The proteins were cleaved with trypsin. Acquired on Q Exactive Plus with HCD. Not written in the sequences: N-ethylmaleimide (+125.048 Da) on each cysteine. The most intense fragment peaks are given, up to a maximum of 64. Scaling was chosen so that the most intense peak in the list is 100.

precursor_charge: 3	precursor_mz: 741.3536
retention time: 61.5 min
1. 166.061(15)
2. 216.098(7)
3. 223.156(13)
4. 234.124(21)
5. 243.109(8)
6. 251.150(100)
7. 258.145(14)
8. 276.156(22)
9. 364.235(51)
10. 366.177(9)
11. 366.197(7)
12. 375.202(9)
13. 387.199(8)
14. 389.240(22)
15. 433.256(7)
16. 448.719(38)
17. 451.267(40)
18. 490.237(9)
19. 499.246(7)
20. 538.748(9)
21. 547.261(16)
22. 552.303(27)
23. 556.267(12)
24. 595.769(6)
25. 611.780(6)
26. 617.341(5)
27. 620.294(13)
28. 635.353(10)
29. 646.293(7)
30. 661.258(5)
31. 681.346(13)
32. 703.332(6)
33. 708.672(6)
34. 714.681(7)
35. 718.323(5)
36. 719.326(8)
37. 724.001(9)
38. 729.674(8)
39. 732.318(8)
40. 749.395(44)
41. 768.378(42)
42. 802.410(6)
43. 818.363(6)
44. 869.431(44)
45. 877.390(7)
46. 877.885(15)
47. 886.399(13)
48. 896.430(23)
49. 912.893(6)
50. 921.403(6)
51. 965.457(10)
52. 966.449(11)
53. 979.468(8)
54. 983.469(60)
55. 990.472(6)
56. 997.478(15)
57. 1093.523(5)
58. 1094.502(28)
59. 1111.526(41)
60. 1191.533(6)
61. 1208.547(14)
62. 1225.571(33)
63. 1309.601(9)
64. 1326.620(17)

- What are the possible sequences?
  1. LHISPSNM[Oxidation]TNQNTSEYLEK, 99%

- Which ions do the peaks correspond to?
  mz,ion
216.098,TN internal
223.156,a_2
243.109,NQ internal
251.150,b_2
258.145,y_2-H2O
276.156,y_2
364.235,b_3
366.197,b_7-H2O++
375.202,b_7++
389.240,y_3
433.256,b_4-H2O
448.719,b_8++
451.267,b_4
490.237,b_9-H2O++
499.246,b_9++
547.261,b_10-H2O++
552.303,y_4
556.267,b_10++
611.780,b_11-NH3++
617.341,b_6-H2O
620.294,b_11++
635.353,b_6
661.258,PSNM[Oxidation]TN internal
681.346,y_5
719.326,b_13-NH3++
749.395,b_7
768.378,y_6
869.431,y_7
877.390,y_15-H2O++
877.885,y_15-NH3++
886.399,y_15++
896.430,b_8
921.403,y_16-NH3++
965.457,y_8-H2O
966.449,y_8-NH3
979.468,b_9-H2O
983.469,y_8
997.478,b_9
1094.502,b_10-NH3
1111.526,b_10
1208.547,y_10-NH3
1225.571,y_10
1309.601,y_11-NH3
1326.620,y_11